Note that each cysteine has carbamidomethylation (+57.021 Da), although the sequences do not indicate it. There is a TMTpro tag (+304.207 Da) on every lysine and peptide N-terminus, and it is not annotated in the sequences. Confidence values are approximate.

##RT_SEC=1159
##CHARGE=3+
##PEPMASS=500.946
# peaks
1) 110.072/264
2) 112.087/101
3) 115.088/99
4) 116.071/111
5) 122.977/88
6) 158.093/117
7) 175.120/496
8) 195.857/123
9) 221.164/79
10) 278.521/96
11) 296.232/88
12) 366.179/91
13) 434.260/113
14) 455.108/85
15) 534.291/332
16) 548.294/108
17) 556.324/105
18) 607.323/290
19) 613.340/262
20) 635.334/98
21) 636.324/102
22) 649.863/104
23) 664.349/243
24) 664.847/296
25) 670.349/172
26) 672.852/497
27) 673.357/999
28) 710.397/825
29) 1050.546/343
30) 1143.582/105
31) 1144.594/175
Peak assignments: 175.12: y1, 556.32: y6, 613.34: y7, 710.40: y8, 534.29: y12++, 434.26: b1, 635.33: b4, 607.32: b11++, 158.09: y1-NH3, 1050.55: y12-NH3, 366.18: int PGGPG, 112.09: imm. R-NH3
Interpretation: EGGSRPGGPGGIR - high
Explained intensity: 45%
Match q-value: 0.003
Protein match: Gamma-aminobutyric acid receptor subunit delta (Gabrd, P22933)
Species: Mus musculus
Order not fixed by the main ion series: G2-S4, G8-G11

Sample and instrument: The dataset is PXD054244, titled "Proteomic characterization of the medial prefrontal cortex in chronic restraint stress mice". The sample analysed here came from Mus musculus. The sample: material: medial prefrontal cortex. Protein digestion was performed with trypsin. MS used: Orbitrap Fusion Lumos.